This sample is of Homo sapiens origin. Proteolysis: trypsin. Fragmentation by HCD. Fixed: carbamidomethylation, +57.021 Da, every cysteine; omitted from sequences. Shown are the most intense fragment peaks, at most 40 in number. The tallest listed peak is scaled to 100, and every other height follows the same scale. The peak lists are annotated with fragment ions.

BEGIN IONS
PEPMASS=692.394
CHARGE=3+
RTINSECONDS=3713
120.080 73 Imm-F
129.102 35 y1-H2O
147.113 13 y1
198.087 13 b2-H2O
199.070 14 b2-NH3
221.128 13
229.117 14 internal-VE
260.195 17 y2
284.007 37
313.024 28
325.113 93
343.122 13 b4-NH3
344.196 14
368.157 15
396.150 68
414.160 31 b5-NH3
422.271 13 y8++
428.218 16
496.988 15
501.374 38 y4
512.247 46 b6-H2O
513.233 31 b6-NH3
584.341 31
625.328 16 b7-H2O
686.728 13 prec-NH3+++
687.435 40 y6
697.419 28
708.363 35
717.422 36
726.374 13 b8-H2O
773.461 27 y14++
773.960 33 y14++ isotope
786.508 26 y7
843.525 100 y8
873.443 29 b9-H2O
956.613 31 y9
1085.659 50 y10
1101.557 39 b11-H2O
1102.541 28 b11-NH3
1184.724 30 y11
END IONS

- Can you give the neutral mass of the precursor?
  2074.160 Da. Working: subtract the proton mass 1.00728 from the m/z, then multiply by 3.

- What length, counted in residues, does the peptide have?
  A total of 20 residues.

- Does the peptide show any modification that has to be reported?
  No.

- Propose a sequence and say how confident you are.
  {"QSGSAVITFVEIGVADKILK": "99%"}

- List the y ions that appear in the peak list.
  y1, y2, y4, y6, y7, y8, y9, y10, y11 and y14.